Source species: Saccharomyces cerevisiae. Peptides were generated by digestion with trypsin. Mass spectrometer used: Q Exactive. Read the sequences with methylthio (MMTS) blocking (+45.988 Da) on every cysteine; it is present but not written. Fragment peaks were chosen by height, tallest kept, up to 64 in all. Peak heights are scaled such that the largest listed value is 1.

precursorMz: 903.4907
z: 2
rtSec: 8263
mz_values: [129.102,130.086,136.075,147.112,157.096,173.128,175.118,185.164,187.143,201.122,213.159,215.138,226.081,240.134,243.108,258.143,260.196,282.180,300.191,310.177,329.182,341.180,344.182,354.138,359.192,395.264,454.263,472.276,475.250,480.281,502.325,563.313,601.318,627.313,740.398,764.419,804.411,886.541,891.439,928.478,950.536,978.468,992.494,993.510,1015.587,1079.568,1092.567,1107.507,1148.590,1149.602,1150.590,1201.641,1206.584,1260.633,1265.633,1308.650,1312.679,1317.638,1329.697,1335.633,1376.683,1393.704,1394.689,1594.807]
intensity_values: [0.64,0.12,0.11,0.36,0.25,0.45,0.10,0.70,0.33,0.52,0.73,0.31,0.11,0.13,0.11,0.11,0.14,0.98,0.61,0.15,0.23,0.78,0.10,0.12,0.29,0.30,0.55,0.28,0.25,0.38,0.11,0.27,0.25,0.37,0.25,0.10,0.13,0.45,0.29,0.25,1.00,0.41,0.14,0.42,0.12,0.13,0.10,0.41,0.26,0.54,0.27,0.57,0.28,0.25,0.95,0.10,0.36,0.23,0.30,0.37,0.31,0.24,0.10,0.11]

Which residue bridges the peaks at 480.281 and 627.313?
The residue matching the gap of 147.032 is methionine (M) with oxidation, residue mass 147.035.

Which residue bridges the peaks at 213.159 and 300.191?
The match is serine (S): gap 87.032, residue mass 87.032.

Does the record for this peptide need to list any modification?
Yes, as follows: oxidation on M12.

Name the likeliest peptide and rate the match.
VISIQGEEPLIM[Oxidation]GLYK
Match probability: 99%

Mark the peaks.
y1-18 = 129.102 | y1-17 = 130.086 | immonium Y = 136.075 | y1 = 147.112 | a2 = 185.164 | b2 = 213.159 | b3-18 = 282.180 | b3 = 300.191 | y2 = 310.177 | internal SIQ = 329.182 | b4-18 = 395.264 | y4 = 480.281 | y5-64 = 563.313 | y5 = 627.313 | y6 = 740.398 | y8-64 = 886.541 | y8 = 950.536 | y9-64 = 1015.587 | y9 = 1079.568 | y11-64 = 1201.641 | y11 = 1265.633 | y12-64 = 1329.697 | y12-17 = 1376.683 | y12 = 1393.704

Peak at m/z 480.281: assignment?
m/z 480.281 represents y4, namely the last 4 residues (GLYK), charge 1+.